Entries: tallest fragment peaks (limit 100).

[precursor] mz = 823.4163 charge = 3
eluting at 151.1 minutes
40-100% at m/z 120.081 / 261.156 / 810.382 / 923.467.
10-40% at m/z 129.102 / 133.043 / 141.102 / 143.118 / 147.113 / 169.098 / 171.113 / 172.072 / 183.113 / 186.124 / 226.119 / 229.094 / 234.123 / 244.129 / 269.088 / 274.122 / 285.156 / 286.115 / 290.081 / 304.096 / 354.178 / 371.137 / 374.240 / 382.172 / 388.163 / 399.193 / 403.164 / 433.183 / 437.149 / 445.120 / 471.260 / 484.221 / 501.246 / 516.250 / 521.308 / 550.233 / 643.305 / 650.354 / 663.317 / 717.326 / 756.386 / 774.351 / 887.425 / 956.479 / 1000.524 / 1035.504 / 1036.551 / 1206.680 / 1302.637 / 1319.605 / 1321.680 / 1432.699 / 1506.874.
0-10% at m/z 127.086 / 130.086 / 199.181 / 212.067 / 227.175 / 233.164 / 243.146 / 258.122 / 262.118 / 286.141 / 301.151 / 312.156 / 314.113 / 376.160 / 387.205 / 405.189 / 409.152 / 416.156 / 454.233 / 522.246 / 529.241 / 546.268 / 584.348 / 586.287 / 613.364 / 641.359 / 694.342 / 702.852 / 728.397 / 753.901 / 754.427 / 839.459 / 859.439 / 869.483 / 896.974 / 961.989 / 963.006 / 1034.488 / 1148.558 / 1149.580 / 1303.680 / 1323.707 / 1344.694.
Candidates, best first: {"IGNNFMDGLK[Carbamidomethyl]DGIILC[Carbamidomethyl]EFINK": "strong, 85%"}
Modifications: carbamidomethylation on K10 and carbamidomethylation on C16 | Elemental formula: C109H174N28O33S2 | Calculated monoisotopic mass: 2467.2240 Da | Backbone bonds with an ion: 14 of 20 | Protein's organism: Homo sapiens | Measured neutral mass: 2467.227 Da
Peak labels: 120.081 [imm F], 129.102 [y1-H2O], 130.086 [y1-NH3], 133.043 [imm C(cam)], 143.118 [a2], 147.113 [y1], 171.113 [b2], 243.146 [y2-H2O], 244.129 [y2-NH3], 261.156 [y2], 285.156 [b3], 286.115 [GNN internal], 286.141 [DGL internal], 304.096 [MDG internal], 374.240 [y3], 376.160 [NNF internal], 382.172 [b4-NH3], 387.205 [ILC[Carbamidomethyl] internal], 403.164 [LC[Carbamidomethyl]E internal], 433.183 [GNNF internal], 437.149 [C[Carbamidomethyl]EF internal], 471.260 [DGLK[Carbamidomethyl] internal], 516.250 [ILC[Carbamidomethyl]E internal], 521.308 [y4], 529.241 [b5-NH3], 546.268 [b5], 550.233 [LC[Carbamidomethyl]EF internal], 650.354 [y5], 753.901 [y12^2+], 810.382 [y6], 923.467 [y7], 961.989 [y16^2+], 1036.551 [y8], 1303.680 [y11-H2O], 1319.605 [b12], 1321.680 [y11], 1432.699 [b13]

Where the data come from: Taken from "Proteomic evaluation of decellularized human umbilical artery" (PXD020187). The material is from Homo sapiens. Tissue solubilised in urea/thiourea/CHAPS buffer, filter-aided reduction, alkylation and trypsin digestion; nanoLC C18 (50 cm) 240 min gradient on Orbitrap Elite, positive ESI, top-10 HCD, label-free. Recorded for this sample: material: umbilical artery; treatment: native (not decellularized). The proteins had been digested by trypsin. Fragmentation: HCD.